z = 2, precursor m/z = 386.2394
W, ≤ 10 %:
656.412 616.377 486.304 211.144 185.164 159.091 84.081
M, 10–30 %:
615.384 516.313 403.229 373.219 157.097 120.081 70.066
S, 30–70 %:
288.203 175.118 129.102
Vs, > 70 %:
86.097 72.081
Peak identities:
175.118	y1
288.203	y2
403.229	y3
516.313	y4
615.384	y5
157.097	b2
129.102	a2
72.081	V immonium
86.097	L/I immonium
Rank 1: GVVLDLR (confidence 45%); GVVIDLR (confidence 45%); GVVIDIR (confidence 5%)
Mass alone cannot separate the I and L versions.
Precursor neutral mass: 770.464 Da

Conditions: Biological source: Pseudomonas putida KT2440. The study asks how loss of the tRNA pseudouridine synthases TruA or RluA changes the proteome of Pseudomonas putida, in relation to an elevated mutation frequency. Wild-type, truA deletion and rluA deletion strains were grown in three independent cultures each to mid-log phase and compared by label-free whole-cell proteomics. The sample: strain: PaW85 (KT2440 isogenic); material: whole cells; genotype: wild type; medium: M9 glucose + casamino acids; time: mid-log phase. The peptides result from digestion with trypsin. Measured on LTQ Orbitrap XL.